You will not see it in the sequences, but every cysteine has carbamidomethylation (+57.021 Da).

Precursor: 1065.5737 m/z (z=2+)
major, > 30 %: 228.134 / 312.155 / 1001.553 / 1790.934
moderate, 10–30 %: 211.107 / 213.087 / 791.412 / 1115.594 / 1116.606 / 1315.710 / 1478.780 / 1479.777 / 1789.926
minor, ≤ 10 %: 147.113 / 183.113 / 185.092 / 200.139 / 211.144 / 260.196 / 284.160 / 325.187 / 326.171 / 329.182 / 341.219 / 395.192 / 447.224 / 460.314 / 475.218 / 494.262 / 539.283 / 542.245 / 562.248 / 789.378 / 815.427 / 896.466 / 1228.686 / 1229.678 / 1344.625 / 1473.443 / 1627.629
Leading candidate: LNIPDVYSLNPISEDTVLK
Est. probability: 99%
Modified residues: none; Calculated mass: 2129.1256 Da; Precursor mass error: +3.4 ppm; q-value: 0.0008; Residues whose order the peaks leave open: L1-N2, P4-V6, P11-I12, S13-D15, T16-V17
Ion assignments:
147.113: y1
260.196: y2
460.314: y4
791.412: y7
1001.553: y9
1115.594: y10
1228.686: y11
1315.710: y12
1478.780: y13
1789.926: y16
228.134: b2
341.219: b3
815.427: b7
211.107: b2-NH3
200.139: a2
185.092: int(PD-CO)
211.144: int(IP)
213.087: int(PD)
312.155: int(PDV)
325.187: int(NIP)
326.171: int(IPD)
475.218: int(PDVY)
542.245: int(PISED)
562.248: int(PDVYS)
1479.777: y13 isotope

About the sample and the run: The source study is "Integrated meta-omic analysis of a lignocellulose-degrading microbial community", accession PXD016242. Recorded for this sample: organism: SEM1b microbial consortium (Ruminiclostridium thermocellum, Coprothermobacter proteolyticus, Methanothermobacter thermautotrophicus and others); material: cells from culture; medium: spruce cellulose medium; time: 13 h. The proteins underwent trypsin digestion. Fragmentation was carried out by HCD, with Q Exactive as the instrument.